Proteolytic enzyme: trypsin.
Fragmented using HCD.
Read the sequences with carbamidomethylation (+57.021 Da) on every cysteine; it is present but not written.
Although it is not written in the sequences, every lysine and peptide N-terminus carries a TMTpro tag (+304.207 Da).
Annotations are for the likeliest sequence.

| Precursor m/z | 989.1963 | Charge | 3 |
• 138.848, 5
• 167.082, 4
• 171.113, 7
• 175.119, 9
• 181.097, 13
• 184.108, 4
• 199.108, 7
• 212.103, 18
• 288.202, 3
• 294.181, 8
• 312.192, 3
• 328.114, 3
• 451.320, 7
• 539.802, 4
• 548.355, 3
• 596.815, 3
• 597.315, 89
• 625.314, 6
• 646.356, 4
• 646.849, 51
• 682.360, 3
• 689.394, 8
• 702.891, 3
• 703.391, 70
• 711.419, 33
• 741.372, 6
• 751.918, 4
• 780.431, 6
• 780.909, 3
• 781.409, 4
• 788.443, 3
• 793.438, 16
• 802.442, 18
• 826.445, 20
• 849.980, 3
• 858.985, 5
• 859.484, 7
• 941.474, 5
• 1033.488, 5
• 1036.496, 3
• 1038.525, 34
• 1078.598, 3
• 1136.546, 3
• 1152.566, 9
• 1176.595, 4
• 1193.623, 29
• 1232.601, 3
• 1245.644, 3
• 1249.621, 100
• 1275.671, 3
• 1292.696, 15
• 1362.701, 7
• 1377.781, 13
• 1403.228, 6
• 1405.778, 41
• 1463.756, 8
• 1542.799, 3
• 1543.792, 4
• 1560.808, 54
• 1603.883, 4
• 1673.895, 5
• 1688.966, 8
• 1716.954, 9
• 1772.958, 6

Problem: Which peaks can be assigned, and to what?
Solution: y1 = 175.119; y2 = 288.202; y4 = 548.355; y5 = 711.419; y6 = 826.445; y7 = 941.474; y8 = 1038.525; y9 = 1152.566; y10 = 1249.621; y10^2+ = 625.314; y11 = 1362.701; y12 = 1463.756; y13 = 1560.808; y13^2+ = 780.909; y14 = 1673.895; y15 = 1772.958; b6 = 1078.598; b6^2+ = 539.802; b7 = 1193.623; b7^2+ = 597.315; b8 = 1292.696; b8^2+ = 646.849; b9 = 1405.778; b9^2+ = 703.391; b10^2+ = 751.918; b11 = 1603.883; b11^2+ = 802.442; b12 = 1716.954; b12^2+ = 858.985; y10-NH3 = 1232.601; y13-H2O = 1542.799; y13-NH3 = 1543.792; b7-NH3 = 1176.595; b8-NH3 = 1275.671; b11-H2O^2+ = 793.438; b12-H2O^2+ = 849.980; a9 = 1377.781; a12 = 1688.966; PT-CO internal = 171.113; PT-H2O internal = 181.097; PN-CO internal = 184.108; PT internal = 199.108; PN internal = 212.103; LPT-H2O internal = 294.181; LPT internal = 312.192; PDD internal = 328.114; y13^2+ isotope = 781.409; b12^2+ isotope = 859.484

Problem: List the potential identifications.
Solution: FRENVQDVLPTLPNPDDYFLLR (0.99)

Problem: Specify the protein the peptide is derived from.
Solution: SEC14-like protein 2 (Sec14l2, Q99J08), residues 19 to 40.

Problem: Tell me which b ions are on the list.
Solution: b6, b7, b8, b9, b10, b11 and b12.

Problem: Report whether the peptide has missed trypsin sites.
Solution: The sequence shows 1: after R2.

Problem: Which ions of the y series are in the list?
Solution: y1, y2, y4, y5, y6, y7, y8, y9, y10, y11, y12, y13, y14 and y15.